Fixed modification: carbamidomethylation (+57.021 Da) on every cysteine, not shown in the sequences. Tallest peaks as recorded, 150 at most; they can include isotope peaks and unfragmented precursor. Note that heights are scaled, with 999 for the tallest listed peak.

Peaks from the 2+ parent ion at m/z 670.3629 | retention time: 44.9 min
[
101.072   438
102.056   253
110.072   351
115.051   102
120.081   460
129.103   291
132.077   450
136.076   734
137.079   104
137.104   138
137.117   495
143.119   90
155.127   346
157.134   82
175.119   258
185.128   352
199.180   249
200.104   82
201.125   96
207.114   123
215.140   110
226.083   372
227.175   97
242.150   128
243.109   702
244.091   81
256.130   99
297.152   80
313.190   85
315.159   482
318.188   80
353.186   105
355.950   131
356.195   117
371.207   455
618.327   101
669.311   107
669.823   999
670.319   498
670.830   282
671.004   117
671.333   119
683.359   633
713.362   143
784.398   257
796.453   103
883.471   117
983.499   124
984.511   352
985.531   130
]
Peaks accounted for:
101.072: Imm-Q
137.117: y1-H2O
155.127: y1
226.083: b2-NH3
243.109: b2
256.130: internal PSA
315.159: y2
356.195: b3
683.359: y6
796.453: y7
883.471: y8
984.511: y9
Shortlist: {"NQLTSLPSAICK[Label:13C(6)15N(2)]": "99%"}
Modified residues: a heavy SILAC label on K12; Elemental formula: C50[13C]6H98N14[15N]2O19S; Calculated monoisotopic mass: 1338.7057 Da; Cleavages seen: 7 of 11; Measured neutral mass: 1338.711 Da

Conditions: Sample conditions: organism: Homo sapiens; hepatitis C virus; strain: Huh7.5; material: cell lysate streptavidin pull-down; extract: biotinylated proteins, streptavidin enrichment, in-gel trypsin digest. The digest was prepared with trypsin. The instrument was Q Exactive, and the fragmentation method was HCD.